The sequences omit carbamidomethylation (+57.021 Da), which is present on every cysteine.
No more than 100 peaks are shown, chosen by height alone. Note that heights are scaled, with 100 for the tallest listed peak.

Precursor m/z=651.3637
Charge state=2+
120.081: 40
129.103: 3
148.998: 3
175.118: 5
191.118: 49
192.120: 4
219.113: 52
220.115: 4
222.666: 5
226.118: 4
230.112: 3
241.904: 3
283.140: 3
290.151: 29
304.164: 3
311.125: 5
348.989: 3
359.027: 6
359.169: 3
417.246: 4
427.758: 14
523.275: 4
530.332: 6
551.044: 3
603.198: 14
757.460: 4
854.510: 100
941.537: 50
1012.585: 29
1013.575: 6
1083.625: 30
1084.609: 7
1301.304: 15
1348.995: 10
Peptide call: AFAASPQVLIER (confident)
Modifications: none; Formula: C59H96N16O17; Theoretical neutral mass: 1300.7139 Da; Precursor error: -0.8 ppm; Cleavages seen: 9 of 11
Explained peaks: 120.081 imm. F, 175.118 y(1), 191.118 a(2), 192.120 a(2) isotope, 219.113 b(2), 220.115 b(2) isotope, 226.118 internal PQ, 230.112 internal AAS, 290.151 b(3), 304.164 y(2), 417.246 y(3), 427.758 y(7)++, 530.332 y(4), 757.460 y(6), 854.510 y(7), 941.537 y(8), 1012.585 y(9), 1083.625 y(10)

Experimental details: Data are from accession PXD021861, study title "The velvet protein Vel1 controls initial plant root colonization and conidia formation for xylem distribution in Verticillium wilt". The sample was prepared from Verticillium dahliae JR2. Sample details: strain: JR2; material: mycelium; medium: potato dextrose medium; time: 72 h growth; extract: GFP-Trap affinity pull-down. The protein sample was treated with trypsin for digestion. These spectra were measured on Q Exactive HF. Charge deconvolution was applied to those fragments whose charge was readable.